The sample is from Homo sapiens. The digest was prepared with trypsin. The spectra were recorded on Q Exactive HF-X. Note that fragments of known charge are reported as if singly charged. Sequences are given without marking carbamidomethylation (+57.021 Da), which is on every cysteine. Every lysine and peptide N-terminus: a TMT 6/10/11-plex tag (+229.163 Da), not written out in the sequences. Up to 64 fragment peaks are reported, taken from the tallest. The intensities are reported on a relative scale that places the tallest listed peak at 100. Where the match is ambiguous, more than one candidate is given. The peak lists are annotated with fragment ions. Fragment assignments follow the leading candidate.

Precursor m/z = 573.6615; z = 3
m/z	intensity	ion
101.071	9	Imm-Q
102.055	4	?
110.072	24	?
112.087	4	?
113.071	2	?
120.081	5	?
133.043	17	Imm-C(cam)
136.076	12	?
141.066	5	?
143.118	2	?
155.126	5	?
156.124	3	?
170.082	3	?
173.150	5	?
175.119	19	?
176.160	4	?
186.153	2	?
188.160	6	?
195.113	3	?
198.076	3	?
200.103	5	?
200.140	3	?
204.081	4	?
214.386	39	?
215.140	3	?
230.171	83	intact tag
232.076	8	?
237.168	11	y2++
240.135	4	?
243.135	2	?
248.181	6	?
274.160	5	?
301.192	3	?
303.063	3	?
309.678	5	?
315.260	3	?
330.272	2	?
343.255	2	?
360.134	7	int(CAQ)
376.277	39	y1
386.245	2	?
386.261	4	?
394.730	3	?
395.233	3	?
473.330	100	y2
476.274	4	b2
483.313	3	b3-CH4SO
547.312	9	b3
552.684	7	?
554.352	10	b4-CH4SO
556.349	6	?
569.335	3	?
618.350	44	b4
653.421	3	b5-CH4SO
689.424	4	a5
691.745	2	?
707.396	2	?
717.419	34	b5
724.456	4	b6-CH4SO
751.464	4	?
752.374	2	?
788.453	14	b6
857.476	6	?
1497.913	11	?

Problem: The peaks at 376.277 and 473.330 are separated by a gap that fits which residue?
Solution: The spacing comes out at 97.053. That corresponds to proline (P), residue mass 97.053.

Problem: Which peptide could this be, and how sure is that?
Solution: M(+15.99)VAAVACAQVPK (prob. 99%)

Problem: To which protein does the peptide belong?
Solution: Methylcrotonoyl-CoA carboxylase beta chain, mitochondrial (MCCC2, Q9HCC0), residues 425 to 436.

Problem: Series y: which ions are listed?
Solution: y1 and y2.

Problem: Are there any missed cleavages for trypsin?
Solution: The peptide contains none.

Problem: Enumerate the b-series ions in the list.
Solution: b2, b3, b4, b5 and b6.